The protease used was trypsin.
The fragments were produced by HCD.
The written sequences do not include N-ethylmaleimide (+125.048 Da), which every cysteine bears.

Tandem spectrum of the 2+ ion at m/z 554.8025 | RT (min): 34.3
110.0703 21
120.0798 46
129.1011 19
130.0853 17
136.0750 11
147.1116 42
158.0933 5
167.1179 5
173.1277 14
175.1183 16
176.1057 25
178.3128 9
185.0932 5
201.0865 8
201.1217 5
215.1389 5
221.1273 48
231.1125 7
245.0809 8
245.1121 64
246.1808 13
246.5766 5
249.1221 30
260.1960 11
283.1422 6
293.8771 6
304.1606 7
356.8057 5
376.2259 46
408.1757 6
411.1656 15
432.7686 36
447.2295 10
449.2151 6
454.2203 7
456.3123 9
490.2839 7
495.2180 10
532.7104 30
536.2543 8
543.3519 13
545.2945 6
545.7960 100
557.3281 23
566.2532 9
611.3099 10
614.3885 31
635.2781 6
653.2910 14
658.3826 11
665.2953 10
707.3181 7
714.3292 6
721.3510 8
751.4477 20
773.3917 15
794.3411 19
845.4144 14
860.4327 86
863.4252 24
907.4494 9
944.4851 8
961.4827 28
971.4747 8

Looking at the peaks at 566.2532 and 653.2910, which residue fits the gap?
Delta = 87.0378; match: serine (S) (residue mass 87.0320).

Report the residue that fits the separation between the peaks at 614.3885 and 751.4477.
The interval measures 137.0592 and matches histidine (H), residue mass 137.0589.

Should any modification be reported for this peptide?
None.

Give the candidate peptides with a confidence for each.
- EDLHASPLVK (99%)

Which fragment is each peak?
110.0703 immonium H | 129.1011 y1-18 | 130.0853 y1-17 | 147.1116 y1 | 245.0809 b2 | 246.1808 y2 | 376.2259 y7^2 | 432.7686 y8^2 | 456.3123 y4 | 490.2839 y9^2 | 495.2180 b4 | 543.3519 y5 | 545.7960 prec-18^2 | 566.2532 b5 | 614.3885 y6 | 635.2781 b6-18 | 653.2910 b6 | 751.4477 y7 | 845.4144 b8-18 | 863.4252 b8 | 944.4851 b9-18

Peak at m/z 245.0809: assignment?
m/z 245.0809 is due to b2, that is, the first 2 residues (ED), charge 1+.

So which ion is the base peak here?
What appears at m/z 545.7960 is prec-18^2, namely the whole peptide after loss of water.

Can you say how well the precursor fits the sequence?
Theoretical m/z 554.8035; mass error -1.8 ppm.

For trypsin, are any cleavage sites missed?
None present.